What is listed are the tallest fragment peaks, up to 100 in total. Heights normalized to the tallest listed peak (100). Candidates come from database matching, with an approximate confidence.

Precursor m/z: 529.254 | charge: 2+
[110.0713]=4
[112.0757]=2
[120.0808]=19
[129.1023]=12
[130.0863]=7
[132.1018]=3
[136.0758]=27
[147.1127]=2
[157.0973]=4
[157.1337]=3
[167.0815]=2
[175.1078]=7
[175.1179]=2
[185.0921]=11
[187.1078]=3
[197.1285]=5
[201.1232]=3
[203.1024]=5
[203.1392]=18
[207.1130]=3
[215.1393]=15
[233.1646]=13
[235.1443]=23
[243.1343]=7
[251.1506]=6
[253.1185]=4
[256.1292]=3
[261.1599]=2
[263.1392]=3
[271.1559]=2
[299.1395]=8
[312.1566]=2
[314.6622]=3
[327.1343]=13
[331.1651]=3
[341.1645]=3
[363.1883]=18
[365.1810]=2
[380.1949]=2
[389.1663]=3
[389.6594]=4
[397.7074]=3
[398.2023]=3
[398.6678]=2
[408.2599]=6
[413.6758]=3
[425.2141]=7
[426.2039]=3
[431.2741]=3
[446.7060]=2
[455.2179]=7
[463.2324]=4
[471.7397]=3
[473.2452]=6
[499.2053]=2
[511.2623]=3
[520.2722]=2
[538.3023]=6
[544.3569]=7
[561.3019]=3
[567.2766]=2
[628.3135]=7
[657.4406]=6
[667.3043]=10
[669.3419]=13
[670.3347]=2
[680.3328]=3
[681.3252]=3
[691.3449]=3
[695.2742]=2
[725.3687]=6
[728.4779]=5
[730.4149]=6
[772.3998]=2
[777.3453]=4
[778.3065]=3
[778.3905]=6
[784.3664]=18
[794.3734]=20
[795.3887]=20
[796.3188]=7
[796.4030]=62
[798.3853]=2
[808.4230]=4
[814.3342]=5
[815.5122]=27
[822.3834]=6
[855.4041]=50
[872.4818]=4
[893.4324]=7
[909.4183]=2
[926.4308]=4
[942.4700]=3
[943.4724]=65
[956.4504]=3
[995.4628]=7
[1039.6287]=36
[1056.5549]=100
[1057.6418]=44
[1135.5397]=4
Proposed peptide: TTADMIYSR, near certain
Modified residues: none; Calculated monoisotopic mass: 1056.4910 Da; Bonds covered: 7 of 8; Protein match: E3 ubiquitin-protein ligase RNF213 (RNF213, Q63HN8); Protein positions: 2455-2463; Species: Homo sapiens
Matched peaks: y7 at 855.40, imm. Y at 136.08, y6 at 784.37, y5 at 669.34, b2-H2O at 185.09, a2 at 175.11, y3 at 425.21, y4 at 538.30, b2 at 203.10, b3-H2O at 256.13, b4 at 389.17, y8 at 956.45, y1 at 175.12

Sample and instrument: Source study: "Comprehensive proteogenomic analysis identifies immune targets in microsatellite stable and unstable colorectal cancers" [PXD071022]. Source species: Homo sapiens. The sample: material: primary tumor tissue (colon); clinical group: colorectal adenocarcinoma; extract: HLA class I peptides (W6/32 immunoprecipitation). Protease: none. The instrument was Orbitrap Ascend.